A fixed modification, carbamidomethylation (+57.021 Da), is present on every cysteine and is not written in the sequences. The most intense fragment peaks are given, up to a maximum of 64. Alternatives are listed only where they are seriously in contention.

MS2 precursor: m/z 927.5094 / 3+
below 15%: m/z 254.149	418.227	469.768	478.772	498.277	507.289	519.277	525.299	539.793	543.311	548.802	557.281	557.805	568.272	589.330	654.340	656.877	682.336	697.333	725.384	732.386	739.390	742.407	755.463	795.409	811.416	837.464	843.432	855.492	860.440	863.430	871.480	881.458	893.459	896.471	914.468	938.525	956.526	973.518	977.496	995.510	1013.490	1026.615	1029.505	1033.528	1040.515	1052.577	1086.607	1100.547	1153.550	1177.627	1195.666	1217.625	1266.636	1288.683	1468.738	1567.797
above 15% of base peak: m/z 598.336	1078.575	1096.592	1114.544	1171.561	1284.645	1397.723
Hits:
* QVLTTQALTGTVVALIGTW[Dioxidation]LYTEAAK: fairly high, 90%
Modifications: dioxidation on W19; Precursor mass error: +2.0 ppm; Bonds covered: 13 of 25; From protein: Plastid triose phosphate/phosphate translocator (A6XGR6); Residues: 357-382; Observed mass: 2779.506 Da; Order not fixed by the main ion series: Q1-T5, Q6-A7, G10-A14, E23-K26
Fragment annotation:
y4: 418.23
y5: 519.28
y6: 682.34
y7: 795.41
y8: 1013.49
y9: 1114.54
y10: 1171.56
y11: 1284.65
y12: 1397.72
b5: 543.31
b7: 742.41
b8: 855.49
b9: 956.53
y10-H2O: 1153.55
y11-H2O: 1266.64
b5-H2O: 525.30
b6-NH3: 654.34
b7-NH3: 725.38
b9-H2O: 938.53
b11-H2O: 1096.59
b12-H2O: 1195.67

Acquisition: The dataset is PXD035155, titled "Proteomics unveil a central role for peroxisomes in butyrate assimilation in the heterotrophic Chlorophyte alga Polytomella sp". The sample was taken from Polytomella sp. SAG 198.80. Recorded for this sample: strain: SAG 198.80; material: cells; medium: HBP medium with butyrate (1 gC/L); time: exponential growth phase. Enzyme used for proteolysis: trypsin. Which instrument? Q Exactive HF.